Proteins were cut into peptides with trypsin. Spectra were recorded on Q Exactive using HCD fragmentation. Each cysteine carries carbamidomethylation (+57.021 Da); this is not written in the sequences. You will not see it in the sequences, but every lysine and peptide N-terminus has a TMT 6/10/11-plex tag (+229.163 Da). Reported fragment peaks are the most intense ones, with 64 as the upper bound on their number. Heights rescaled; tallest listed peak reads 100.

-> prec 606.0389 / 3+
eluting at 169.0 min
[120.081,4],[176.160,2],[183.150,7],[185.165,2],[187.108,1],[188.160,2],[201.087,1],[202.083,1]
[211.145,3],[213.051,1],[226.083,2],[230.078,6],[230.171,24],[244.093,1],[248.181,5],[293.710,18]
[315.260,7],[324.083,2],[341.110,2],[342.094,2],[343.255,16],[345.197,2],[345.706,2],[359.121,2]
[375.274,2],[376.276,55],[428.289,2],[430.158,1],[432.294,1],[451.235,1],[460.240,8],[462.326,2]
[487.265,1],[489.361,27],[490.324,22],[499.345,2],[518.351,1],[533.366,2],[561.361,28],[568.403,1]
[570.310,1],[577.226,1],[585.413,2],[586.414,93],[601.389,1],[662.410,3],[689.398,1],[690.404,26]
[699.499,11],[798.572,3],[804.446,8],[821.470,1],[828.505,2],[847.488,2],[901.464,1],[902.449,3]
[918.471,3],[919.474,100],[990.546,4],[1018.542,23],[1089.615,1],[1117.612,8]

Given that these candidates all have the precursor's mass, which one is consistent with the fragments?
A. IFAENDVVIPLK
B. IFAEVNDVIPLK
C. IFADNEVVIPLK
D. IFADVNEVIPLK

Candidate A: IFAENDVVIPLK.

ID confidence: confident
Explained peaks: 120.081: imm. F, 183.150: int IP-CO, 201.087: int AE, 202.083: int ND-CO, 211.145: int IP, 226.083: int EN-H2O, 230.078: int ND, 230.171: cleaved tag, 244.093: int EN, 293.710: y3 2+, 315.260: a1, 341.110: int END-H2O, 343.255: b1, 359.121: int END, 376.276: y1, 430.158: int AEND, 462.326: a2, 489.361: y2, 490.324: b2, 533.366: a3, 561.361: b3, 568.403: y3-H2O, 586.414: y3, 662.410: a4, 690.404: b4, 699.499: y4, 798.572: y5, 804.446: b5, 901.464: b6-H2O, 902.449: b6-NH3, 919.474: b6, 990.546: a7, 1018.542: b7, 1089.615: a8, 1117.612: b8